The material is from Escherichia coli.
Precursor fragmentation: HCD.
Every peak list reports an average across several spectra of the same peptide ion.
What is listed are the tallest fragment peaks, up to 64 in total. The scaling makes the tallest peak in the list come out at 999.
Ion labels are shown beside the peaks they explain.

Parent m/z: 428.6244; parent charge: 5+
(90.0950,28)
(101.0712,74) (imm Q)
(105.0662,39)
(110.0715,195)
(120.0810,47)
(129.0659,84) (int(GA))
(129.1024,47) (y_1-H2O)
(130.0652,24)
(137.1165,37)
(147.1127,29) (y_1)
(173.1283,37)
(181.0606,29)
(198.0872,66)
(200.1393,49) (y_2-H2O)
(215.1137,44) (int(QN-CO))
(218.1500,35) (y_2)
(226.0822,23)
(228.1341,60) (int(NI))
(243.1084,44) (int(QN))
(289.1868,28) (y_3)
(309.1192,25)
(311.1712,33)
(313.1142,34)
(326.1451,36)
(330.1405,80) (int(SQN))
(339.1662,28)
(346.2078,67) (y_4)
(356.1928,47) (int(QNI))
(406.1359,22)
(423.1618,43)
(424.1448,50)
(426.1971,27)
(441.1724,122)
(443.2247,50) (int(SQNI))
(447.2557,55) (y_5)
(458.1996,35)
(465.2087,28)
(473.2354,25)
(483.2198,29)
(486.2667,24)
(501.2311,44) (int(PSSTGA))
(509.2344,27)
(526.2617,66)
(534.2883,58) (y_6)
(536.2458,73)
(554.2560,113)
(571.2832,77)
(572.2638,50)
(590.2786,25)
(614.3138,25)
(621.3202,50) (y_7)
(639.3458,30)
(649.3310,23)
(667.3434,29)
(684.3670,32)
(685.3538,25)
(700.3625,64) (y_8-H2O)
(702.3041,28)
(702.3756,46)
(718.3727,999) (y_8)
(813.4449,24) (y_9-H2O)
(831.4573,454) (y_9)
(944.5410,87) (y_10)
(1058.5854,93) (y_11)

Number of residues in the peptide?
It contains 21 residues.

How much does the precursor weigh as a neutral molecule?
2138.086 Da, calculated as (m/z − 1.00728) × 5.

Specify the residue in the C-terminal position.
K = lysine.

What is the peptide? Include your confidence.
DWRGGR[+10.0083]GASQNIIPSSTGAAK [99%]

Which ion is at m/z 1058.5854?
That's y_11 at m/z 1058.5854, in other words the last 11 residues (NIIPSSTGAAK), charge 1+.

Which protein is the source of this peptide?
Glyceraldehyde-3-phosphate dehydrogenase A (gapA, P0A9B2), residues 193 to 213.